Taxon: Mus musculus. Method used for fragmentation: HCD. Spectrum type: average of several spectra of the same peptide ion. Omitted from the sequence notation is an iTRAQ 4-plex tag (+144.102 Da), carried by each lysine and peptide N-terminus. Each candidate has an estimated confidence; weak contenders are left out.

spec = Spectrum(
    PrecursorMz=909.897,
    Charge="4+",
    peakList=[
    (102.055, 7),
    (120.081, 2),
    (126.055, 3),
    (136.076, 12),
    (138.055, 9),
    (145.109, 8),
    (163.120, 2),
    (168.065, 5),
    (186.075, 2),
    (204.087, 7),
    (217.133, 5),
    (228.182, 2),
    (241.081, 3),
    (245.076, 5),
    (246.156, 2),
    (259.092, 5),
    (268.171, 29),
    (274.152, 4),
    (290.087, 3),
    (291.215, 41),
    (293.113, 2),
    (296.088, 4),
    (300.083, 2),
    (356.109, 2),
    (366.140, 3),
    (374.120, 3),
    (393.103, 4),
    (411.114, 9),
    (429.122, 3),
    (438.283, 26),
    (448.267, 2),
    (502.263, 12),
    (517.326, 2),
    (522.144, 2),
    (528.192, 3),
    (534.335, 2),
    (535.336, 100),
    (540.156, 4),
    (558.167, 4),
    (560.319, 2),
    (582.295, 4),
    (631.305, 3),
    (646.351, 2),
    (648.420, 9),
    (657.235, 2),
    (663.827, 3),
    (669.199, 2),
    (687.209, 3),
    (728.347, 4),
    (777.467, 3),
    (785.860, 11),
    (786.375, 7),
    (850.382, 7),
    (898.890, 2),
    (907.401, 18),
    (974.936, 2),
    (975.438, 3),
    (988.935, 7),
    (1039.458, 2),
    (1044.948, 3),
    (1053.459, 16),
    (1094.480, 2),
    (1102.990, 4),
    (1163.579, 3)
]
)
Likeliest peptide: ELDEGRYGVYEDENYEVES[Phospho]DDEEIPFK, probability 0.99
Formula: C150[13C]6H227N34[15N]2O62P | Calculated monoisotopic mass: 3635.5596 Da | Matched intensity: 79% | Stretches of unproven order: L2-D3, G5-V9, E18-E22
Peak identities: 291.215 y1; 438.283 y2; 535.336 y3; 268.171 y3^2+; 648.420 y4; 777.467 y5; 274.152 b1; 502.263 b3; 631.305 b4; 1163.579 b9; 582.295 b9^2+; 663.827 b10^2+; 728.347 b11^2+; 785.860 b12^2+; 850.382 b13^2+; 907.401 b14^2+; 988.935 b15^2+; 1053.459 b16^2+; 1102.990 b17^2+; 517.326 y3-H2O; 898.890 b14-NH3^2+; 1044.948 b16-NH3^2+; 1094.480 b17-NH3^2+; 246.156 a1; 241.081 internal-EE-H2O; 245.076 internal-DE; 259.092 internal-EE; 293.113 internal-YE; 356.109 internal-EDE-H2O; 374.120 internal-EDE; 102.055 imm. E; 120.081 imm. F; 136.076 imm. Y; 145.109 tag ion; 786.375 b12^2+ 13C